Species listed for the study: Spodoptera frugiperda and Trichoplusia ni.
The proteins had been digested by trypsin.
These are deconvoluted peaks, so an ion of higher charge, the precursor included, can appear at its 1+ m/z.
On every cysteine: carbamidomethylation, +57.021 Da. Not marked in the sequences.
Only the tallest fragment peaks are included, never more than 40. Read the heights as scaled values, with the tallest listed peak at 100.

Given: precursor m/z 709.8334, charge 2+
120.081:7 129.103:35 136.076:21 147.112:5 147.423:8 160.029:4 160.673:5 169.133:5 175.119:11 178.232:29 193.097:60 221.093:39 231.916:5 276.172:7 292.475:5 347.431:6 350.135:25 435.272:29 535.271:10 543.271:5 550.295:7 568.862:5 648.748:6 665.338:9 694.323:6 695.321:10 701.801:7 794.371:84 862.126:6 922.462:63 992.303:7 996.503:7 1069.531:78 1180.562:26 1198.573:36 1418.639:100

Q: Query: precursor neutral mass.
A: 1417.652 Da, i.e. (m/z − 1.00728) × 2.

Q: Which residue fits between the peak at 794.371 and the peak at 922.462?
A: Observed 128.091, residue mass 128.095, matched to lysine (K).

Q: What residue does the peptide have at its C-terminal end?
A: The residue is arginine (R).

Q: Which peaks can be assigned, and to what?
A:
175.119  y1
435.272  y3
550.295  y4
794.371  y6
922.462  y7
1069.531  y8
535.271  y8(2+)
1198.573  y9
221.093  b2
350.135  b3
1180.562  y9-H2O
193.097  a2
276.172  int(FK)
120.081  imm(F)
136.076  imm(Y)

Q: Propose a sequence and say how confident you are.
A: GYEFKEDDFIR 0.99

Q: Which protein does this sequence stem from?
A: Ribosomal RNA processing protein 1 homolog (LOC113502729, A0A7E5WHI2, Trichoplusia ni), residues 66 to 76.

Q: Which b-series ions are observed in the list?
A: b2 and b3.

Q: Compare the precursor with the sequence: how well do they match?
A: The calculated m/z is 709.8330, so the error is +0.6 ppm.

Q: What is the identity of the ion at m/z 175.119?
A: m/z 175.119: y1, the last residue (R), charge 1+.